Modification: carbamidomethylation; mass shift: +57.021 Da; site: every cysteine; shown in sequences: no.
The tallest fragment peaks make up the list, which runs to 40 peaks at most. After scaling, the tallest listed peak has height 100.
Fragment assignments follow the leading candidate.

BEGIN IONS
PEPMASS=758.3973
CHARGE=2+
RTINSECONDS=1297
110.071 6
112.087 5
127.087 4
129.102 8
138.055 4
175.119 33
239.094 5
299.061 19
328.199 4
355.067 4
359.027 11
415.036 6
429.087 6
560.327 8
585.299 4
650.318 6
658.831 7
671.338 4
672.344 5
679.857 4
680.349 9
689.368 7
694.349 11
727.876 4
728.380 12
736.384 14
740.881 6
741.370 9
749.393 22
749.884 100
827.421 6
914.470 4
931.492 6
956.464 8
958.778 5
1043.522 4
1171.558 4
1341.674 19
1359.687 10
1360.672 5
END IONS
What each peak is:
- y1 +R, 175.119
- y4 +QTR, 560.327
- y5 +E, 689.368
- y7 +LE, 931.492
- y10++ +QQE, 658.831
- y11++ +A, 694.349
- b3 +KAQ, 328.199
- b5 +QE, 585.299
- b7 +LE, 827.421
- b8 +E, 956.464
- b11 +QTR, 1341.674
- b11++, 671.338
- y5-NH3, 672.344
- y7-NH3, 914.470
- y8-NH3, 1043.522
- y9-NH3, 1171.558
- y10-NH3++, 650.318
- prec-H2O++, 749.393
- prec-NH3++, 749.884
- imm R-NH3, 112.087
What it could be:
* KAQQELEEQTRR 99%
Error: -0.0 ppm
Explained intensity: 64%
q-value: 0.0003
Residues the ladder does not order: Q4-E5, L6-E7, Q9-R11

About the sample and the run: Origin (species): Homo sapiens. Punch biopsies homogenised in liquid nitrogen, SDC lysis with TCEP/chloroacetamide, trypsin digestion, SDB-RPS StageTip cleanup; nano-LC on C18 column (55 min gradient), Q Exactive Plus DDA with HCD, label-free MaxQuant quantification. Enzyme: trypsin. For these spectra the fragmentation method was HCD.